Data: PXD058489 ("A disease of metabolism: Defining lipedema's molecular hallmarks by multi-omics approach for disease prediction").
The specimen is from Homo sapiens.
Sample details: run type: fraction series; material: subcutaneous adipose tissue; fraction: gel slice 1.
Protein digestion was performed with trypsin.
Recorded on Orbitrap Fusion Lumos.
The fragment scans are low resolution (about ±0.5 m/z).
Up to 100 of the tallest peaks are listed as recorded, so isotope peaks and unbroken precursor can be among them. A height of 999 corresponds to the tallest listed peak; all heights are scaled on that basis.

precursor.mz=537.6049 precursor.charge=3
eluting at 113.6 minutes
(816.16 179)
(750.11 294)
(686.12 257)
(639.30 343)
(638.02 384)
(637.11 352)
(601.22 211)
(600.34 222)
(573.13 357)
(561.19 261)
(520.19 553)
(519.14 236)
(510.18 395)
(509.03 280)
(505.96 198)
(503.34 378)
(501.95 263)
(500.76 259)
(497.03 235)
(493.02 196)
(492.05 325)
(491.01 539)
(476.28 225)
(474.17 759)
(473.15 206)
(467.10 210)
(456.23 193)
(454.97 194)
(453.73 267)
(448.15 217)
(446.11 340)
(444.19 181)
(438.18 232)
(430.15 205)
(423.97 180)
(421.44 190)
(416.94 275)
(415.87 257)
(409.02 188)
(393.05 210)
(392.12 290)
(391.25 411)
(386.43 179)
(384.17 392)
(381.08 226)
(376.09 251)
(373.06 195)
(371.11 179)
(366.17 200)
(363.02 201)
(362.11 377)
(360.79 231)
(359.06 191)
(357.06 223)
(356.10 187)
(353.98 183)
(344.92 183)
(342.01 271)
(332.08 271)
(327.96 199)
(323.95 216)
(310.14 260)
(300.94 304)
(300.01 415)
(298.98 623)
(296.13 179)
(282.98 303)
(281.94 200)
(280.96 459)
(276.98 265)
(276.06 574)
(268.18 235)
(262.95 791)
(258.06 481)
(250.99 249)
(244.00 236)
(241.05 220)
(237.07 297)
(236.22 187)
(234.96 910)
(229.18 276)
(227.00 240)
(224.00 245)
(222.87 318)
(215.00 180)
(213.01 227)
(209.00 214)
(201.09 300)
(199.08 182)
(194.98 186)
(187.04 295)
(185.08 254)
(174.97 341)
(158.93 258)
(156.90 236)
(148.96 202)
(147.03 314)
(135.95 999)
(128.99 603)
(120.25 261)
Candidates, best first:
1) VYVELQELVM[Oxidation]DEK	very strong
Intensity explained: 22%
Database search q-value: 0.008
Protein's organism: Homo sapiens
Marked peaks:
m/z 147.03: y1
m/z 276.06: y2
m/z 391.25: y3
m/z 637.11: y5
m/z 750.11: y6
m/z 262.95: b2
m/z 362.11: b3
m/z 491.01: b4
m/z 128.99: y1-H2O
m/z 473.15: b4-H2O
m/z 234.96: a2
m/z 135.95: Y immonium